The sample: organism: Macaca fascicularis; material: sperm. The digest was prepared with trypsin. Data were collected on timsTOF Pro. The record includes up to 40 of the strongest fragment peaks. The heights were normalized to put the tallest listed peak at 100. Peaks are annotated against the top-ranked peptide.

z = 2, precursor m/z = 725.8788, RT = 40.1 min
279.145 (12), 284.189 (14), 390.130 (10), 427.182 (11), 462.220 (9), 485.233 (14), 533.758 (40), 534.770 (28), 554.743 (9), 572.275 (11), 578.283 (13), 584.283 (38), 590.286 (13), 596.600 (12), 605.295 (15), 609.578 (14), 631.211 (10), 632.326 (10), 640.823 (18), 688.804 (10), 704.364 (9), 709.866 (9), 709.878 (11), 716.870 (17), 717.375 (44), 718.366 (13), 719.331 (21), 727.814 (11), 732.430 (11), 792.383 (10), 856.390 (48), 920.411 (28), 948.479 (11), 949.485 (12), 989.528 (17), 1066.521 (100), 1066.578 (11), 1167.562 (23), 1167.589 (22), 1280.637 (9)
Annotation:
590.286 → y4
719.331 → y5 +E
856.390 → y6 +H
485.233 → y7^2 +I
1066.521 → y8 +P
533.758 → y8^2
1167.589 → y9 +T
584.283 → y9^2
1280.637 → y10 +I
640.823 → y10^2
284.189 → b3 +GII
732.430 → b7
989.528 → b9 +EQ
572.275 → y4-H2O
632.326 → y10-NH3^2
716.870 → precursor-H2O^2
717.375 → precursor-NH3^2
605.295 → int. PIHEQ
Ranked matches:
1. GIITPIHEQWEK (near certain)
PTMs: none
Molecular formula: C67H103N17O19
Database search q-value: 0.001
Neutral mass: 1449.743 Da
Order not fixed by the main ion series: G1-I2, W10-K12